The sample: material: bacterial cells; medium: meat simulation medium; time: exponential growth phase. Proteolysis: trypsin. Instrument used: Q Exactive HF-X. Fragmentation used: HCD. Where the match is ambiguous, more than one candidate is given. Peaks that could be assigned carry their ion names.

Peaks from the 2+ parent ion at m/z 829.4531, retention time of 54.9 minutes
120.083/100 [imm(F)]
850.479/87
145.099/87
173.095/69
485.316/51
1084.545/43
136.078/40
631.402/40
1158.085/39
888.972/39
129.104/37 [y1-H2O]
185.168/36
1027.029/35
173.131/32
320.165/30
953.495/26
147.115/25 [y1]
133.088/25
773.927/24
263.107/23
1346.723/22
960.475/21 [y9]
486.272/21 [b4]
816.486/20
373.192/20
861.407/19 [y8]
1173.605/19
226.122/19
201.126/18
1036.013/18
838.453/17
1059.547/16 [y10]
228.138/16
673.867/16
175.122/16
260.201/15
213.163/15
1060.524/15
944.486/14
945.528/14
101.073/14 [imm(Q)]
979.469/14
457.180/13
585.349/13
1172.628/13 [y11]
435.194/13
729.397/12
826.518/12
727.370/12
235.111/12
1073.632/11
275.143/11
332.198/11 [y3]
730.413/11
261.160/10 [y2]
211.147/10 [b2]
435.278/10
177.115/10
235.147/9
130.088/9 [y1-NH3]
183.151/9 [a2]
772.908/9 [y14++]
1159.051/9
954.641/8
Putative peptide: IPFQLVVGDEEVANK
P(correct): 99%
Modifications: none; Molecular formula: C75H120N18O24; Calculated monoisotopic mass: 1656.8723 Da; Share of listed intensity explained: 22%; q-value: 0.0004; From protein: Threonine--tRNA ligase (thrS, A0A2X0S0J4); Protein positions: 594-608; Taxon: Brochothrix thermosphacta; Measured neutral mass: 1656.892 Da
Likely interfering peptide: TAFDFETESLGTDKEGQPVFLR [z=3] - b2 173.095, y1 175.122, b3 320.165, b4 435.194, y3 435.278, y5 631.402, y7 816.486, y8 945.528, y9 1073.632, y12 1346.723